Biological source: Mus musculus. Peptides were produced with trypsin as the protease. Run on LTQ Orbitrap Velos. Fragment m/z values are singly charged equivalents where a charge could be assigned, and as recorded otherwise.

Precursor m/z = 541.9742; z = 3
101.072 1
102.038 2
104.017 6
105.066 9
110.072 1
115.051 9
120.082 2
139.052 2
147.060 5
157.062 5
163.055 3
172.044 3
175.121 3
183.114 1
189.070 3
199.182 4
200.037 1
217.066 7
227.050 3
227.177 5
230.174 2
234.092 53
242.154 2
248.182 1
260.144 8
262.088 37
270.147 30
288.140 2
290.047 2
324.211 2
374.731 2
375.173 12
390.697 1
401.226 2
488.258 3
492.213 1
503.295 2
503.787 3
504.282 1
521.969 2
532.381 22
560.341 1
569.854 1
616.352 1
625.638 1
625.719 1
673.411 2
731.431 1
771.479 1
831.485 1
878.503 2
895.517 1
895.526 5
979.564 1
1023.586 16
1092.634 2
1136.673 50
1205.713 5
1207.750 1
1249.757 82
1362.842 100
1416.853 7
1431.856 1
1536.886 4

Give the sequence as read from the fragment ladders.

Precursor m/z 541.9742 at 3+ works out to 1622.901 Da neutral mass.

y ladder as read from the C-terminus, with water plus a proton (19.018) as the base:
y1 175.121: +156.103 = R
y2 532.381: +357.260 = K(+229.16)
y ion 895.526: +363.145 = residues left unassigned
y ion 1023.586: +128.060 = Q
y ion 1136.673: +113.087 = L/I
y ion 1249.757: +113.084 = L/I
y ion 1362.842: +113.085 = L/I
y ion 1536.886: +174.044 = C(+71.04)
Subtracting the last y ion from MH+: 87.02 = S

b ions: N-terminus first, starting mass one proton (1.007):
b2 262.088: +261.081 = a mass that would fit C(+71.04) + S, or M(+15.99) + N
b3 375.173: +113.085 = L/I
b4 488.258: +113.085 = L/I

Together the steps give SC(pam)LLLQ<363.145>K(tmt)R, with each open stretch written as its mass. L stands for leucine or isoleucine, which have the same mass.

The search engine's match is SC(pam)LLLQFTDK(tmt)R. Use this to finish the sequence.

FTD weighs 363.143, for the gap of 363.145.
Calculated mass 1622.902 Da; observed 1622.901 Da.

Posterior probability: 99%
Labelled peaks:
mz,ion
175.121,y_1+ +R
532.381,y_2+ +K(tmt)
324.211,y_3++ +D
374.731,y_4++ +T
895.526,y_5+ +F
1023.586,y_6+ +Q
1136.673,y_7+ +L
1249.757,y_8+ +L
1362.842,y_9+ +L
1536.886,y_10+ +C(pam)
262.088,b_2+ +SC(pam)
375.173,b_3+ +L
488.258,b_4+ +L
731.431,y_4-NH3+
878.503,y_5-NH3+
503.295,y_6-H2O++
503.787,y_6-NH3++
673.411,y_9-NH3++
234.092,a_2+
199.182,internal LL-CO
227.177,internal LL
242.154,internal LQ
260.144,internal C(pam)L-CO
288.140,internal C(pam)L
401.226,internal C(pam)LL
492.213,internal QFTD
101.072,imm(Q)
120.082,imm(F)
230.174,intact tag